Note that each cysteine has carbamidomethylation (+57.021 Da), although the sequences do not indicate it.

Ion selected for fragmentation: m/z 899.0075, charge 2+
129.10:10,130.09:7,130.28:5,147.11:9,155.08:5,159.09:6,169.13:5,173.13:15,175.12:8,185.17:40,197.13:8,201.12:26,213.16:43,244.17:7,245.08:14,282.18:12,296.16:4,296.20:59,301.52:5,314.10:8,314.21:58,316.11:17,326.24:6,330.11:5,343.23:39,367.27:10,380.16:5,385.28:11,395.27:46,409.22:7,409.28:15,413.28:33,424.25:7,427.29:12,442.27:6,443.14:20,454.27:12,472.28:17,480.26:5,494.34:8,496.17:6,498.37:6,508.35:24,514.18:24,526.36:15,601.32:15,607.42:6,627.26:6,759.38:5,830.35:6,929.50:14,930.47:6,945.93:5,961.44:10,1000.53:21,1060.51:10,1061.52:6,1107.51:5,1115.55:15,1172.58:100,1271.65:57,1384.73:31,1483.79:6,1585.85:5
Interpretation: LVTVLVGDASQIEEPVK (prob. 0.99)
Elemental formula: C80H137N19O27; Precursor error: +4.1 ppm; Explained intensity: 72%; Bond coverage: 12 of 16; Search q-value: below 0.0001; From protein: Insulinase family protein (OGH68_27900, A0ABY6IIH3); Observed mass: 1796.000 Da
Peak labels: 129.10 (y1-H2O), 130.09 (y1-NH3), 147.11 (y1), 169.13 (internal-PV-CO), 173.13 (internal-VT-CO), 185.17 (a2), 197.13 (internal-PV), 201.12 (internal-VT), 213.16 (b2), 296.20 (b3-H2O), 314.21 (b3), 343.23 (y3), 385.28 (a4), 395.27 (b4-H2O), 413.28 (b4), 454.27 (y4-H2O), 472.28 (y4), 498.37 (a5), 508.35 (b5-H2O), 526.36 (b5), 601.32 (y5), 607.42 (b6-H2O), 929.50 (y8), 1000.53 (y9), 1115.55 (y10), 1172.58 (y11), 1271.65 (y12), 1384.73 (y13), 1483.79 (y14)

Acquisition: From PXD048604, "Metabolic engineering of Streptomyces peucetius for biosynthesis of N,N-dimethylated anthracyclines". The sample under study is from Streptomyces peucetius subsp. caesius. Digestion: trypsin. Measured on Q Exactive HF (HCD).